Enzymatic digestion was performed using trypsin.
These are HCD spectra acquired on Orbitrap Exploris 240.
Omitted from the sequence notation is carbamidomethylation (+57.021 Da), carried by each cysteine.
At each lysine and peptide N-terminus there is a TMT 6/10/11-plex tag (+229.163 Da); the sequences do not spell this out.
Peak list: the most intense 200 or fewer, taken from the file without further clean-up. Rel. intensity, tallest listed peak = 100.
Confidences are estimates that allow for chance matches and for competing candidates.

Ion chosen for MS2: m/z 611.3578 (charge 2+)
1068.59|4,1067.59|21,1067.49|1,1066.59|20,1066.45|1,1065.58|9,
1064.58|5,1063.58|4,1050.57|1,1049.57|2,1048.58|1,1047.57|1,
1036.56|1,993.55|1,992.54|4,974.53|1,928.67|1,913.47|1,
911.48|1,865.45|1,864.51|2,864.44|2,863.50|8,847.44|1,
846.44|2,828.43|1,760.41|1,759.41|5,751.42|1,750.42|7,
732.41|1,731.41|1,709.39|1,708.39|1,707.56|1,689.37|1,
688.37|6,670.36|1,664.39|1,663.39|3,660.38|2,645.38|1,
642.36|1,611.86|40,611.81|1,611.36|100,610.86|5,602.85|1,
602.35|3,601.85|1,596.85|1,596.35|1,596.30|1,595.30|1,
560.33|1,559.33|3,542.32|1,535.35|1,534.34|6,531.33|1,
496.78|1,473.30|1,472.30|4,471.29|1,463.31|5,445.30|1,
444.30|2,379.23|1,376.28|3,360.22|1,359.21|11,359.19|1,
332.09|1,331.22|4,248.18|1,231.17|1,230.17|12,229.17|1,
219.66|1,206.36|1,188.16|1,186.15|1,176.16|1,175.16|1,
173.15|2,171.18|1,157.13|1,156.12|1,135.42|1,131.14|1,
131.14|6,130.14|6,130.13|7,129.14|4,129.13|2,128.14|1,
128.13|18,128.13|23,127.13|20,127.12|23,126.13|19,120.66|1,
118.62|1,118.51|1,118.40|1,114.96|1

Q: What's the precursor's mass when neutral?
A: 1220.701 Da; that is (m/z − 1.00728) times 2.

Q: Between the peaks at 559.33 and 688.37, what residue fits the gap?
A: It works out to 129.04, which fits glutamate (E) (residue mass 129.04).

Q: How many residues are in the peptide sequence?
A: The peptide is 7 residues long.

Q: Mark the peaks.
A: 611.36 -> precursor^2+, 611.86 -> precursor^2+ isotope, 128.13 -> tag reporter, 127.12 -> tag reporter, 127.13 -> tag reporter, 126.13 -> tag reporter, 128.13 -> tag reporter, 230.17 -> whole tag, 359.21 -> b1, 863.50 -> y6, 750.42 -> y5, 130.13 -> tag reporter, 688.37 -> b4, 131.14 -> tag reporter, 130.14 -> tag reporter, 534.34 -> y3, 759.41 -> b5, 463.31 -> y2, 472.30 -> b2, 129.14 -> tag reporter, 331.22 -> a1, 559.33 -> b3, 376.28 -> y1, 602.35 -> precursor-18^2+, 663.39 -> y4, 846.44 -> b6, 129.13 -> tag reporter, 444.30 -> a2, 660.38 -> a4, 864.51 -> y6 isotope, 689.37 -> b4 isotope, 751.42 -> y5 isotope, 360.22 -> b1 isotope, 602.85 -> precursor-18^2+ isotope, 131.14 -> tag reporter, 760.41 -> b5 isotope, 731.41 -> a5, 847.44 -> b6 isotope, 670.36 -> b4-18, 645.38 -> y4-18, 231.17 -> whole tag isotope, 445.30 -> y2-18, 560.33 -> b3 isotope, 473.30 -> b2 isotope, 664.39 -> y4 isotope, 535.35 -> y3 isotope, 128.14 -> tag reporter, 531.33 -> a3, 828.43 -> b6-18, 732.41 -> a5 isotope

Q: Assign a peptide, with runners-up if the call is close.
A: ELSEASK
Conf.: 99%
Also possible: none

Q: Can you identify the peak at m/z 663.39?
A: The peak at m/z 663.39 is y4: the last 4 residues (EASK), charge 1+.

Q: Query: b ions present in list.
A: b1, b2, b3, b4, b5 and b6.

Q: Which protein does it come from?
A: Acyl-coenzyme A synthetase ACSM2, mitochondrial (Acsm2, Q8K0L3), residues 85 to 91; it is shared, with other genes numbering 1.